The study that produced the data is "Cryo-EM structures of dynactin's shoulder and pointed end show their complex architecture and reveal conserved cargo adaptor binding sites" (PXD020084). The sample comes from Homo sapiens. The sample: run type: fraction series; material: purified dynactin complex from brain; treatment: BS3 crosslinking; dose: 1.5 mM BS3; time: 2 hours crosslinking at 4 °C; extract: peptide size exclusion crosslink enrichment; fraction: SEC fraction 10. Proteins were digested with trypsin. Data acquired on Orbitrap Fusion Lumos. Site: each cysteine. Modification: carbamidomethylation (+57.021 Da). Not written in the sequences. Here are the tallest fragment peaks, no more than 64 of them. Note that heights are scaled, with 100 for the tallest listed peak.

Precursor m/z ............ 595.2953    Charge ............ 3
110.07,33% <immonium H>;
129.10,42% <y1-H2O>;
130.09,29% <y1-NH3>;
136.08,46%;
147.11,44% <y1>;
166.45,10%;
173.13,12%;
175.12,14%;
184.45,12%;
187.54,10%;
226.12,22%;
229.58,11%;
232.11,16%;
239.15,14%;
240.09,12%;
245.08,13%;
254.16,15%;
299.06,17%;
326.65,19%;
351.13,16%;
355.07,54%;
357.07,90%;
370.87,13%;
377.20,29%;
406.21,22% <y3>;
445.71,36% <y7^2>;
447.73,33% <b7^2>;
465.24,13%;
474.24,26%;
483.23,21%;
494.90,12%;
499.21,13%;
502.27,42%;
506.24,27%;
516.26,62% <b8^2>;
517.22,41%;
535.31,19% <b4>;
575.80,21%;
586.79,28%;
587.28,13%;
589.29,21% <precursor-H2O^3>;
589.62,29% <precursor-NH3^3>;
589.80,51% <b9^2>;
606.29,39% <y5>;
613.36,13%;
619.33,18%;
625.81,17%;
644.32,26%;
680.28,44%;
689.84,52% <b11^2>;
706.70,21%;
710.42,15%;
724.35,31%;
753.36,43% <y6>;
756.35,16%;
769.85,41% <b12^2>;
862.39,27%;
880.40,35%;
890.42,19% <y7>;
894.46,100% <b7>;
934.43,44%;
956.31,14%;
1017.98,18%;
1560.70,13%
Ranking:
  HRLQMLDHFAECVK (near certain)
Mods: only the fixed ones; Precursor error: -1.0 ppm; Share of listed intensity explained: 40%; Cleavages seen: 7 of 13; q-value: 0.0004; Protein match: HEAT repeat-containing protein 5B (HEATR5B, Q9P2D3); Protein positions: 799-812